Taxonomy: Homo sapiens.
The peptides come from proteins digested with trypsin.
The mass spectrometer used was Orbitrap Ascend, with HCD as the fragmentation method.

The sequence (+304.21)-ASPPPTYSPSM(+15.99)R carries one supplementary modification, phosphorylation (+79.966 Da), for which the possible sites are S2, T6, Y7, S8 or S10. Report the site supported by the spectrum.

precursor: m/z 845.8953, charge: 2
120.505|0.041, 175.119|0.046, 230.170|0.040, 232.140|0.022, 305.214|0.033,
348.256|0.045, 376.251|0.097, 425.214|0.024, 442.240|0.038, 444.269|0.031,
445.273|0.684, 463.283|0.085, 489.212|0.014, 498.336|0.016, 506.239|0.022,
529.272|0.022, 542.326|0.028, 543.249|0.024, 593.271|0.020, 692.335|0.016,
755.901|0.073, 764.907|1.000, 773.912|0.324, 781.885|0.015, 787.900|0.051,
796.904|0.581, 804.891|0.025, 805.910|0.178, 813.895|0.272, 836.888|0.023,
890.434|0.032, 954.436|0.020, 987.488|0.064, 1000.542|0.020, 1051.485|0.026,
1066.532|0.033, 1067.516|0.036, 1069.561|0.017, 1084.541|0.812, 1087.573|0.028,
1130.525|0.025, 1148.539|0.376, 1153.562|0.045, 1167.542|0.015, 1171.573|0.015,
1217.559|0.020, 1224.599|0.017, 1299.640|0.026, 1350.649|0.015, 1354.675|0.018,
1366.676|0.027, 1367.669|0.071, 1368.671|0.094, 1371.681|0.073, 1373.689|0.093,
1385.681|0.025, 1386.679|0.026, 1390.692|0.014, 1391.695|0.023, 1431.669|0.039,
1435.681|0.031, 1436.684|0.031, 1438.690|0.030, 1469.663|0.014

The modified residue is S2: (+304.21)-AS(+79.97)PPPTYSPSM(+15.99)R. S2 accounts for b2 at 543.249, y9 at 1051.485 and y10 at 1148.539, which T6 cannot do. For b2 at 543.249, y9 at 1051.485 and y10 at 1148.539, S2 gives a match and placement on Y7 gives none. Take b2 at 543.249, y9 at 1051.485 and y10 at 1148.539: this evidence fits S2 and not S8.

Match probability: 0.99
Annotated peaks:
y1: 175.119
whole tag: 305.214
a1: 348.256
b1: 376.251
y4-64: 442.240
b2-98: 445.273
y4-17: 489.212
y4: 506.239
y5-64: 529.272
b3-98: 542.326
b2: 543.249
y5: 593.271
y6-64: 692.335
precursor-98^2: 796.904
precursor-64^2: 813.895
precursor-18^2: 836.888
y8-64: 890.434
y8: 954.436
y9-64: 987.488
b7-98: 1000.542
y9: 1051.485
y10-64: 1084.541
b8-98: 1087.573
y10-18: 1130.525
y10: 1148.539
b8-18: 1167.542
y11-98: 1217.559